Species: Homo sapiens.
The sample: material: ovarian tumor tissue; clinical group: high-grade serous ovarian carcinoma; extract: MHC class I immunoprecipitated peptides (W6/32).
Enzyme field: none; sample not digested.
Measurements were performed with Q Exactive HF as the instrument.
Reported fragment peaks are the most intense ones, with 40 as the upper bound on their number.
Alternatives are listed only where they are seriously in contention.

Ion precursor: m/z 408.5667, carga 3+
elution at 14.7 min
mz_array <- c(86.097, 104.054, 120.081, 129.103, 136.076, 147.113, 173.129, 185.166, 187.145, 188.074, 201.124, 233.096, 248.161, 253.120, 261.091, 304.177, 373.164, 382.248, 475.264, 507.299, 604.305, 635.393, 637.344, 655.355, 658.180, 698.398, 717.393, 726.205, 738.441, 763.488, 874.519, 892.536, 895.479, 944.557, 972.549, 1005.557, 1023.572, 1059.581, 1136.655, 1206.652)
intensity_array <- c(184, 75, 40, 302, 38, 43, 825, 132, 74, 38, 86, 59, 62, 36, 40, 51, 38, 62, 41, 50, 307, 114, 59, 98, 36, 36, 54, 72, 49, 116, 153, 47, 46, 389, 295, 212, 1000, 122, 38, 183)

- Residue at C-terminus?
  Residue: lysine (K).

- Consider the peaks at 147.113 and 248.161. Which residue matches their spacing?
  gap=101.048; residue=threonine (T); residue mass=101.048

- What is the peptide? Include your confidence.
  SIMEKKMKTK [0.99]

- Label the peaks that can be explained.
  L/I immonium (86.097) | M immonium (104.054) | y1-H2O (129.103) | y1 (147.113) | a2 (173.129) | b2 (201.124) | int(ME-CO) (233.096) | y2 (248.161) | int(ME) (261.091) | y6²⁺ (382.248) | y4 (507.299) | y5 (635.393) | b6 (717.393) | y6 (763.488) | y7-H2O (874.519) | y7 (892.536) | y8-H2O (1005.557) | y8 (1023.572) | b9-H2O (1059.581) | y9 (1136.655)

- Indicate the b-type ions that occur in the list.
  b2 and b6.

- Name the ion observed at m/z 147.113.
  m/z 147.113 is assigned as y1, that is, the last residue (K), charge 1+.

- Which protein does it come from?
  Interferon-induced helicase C domain-containing protein 1 (IFIH1, Q9BYX4), residues 880 to 889.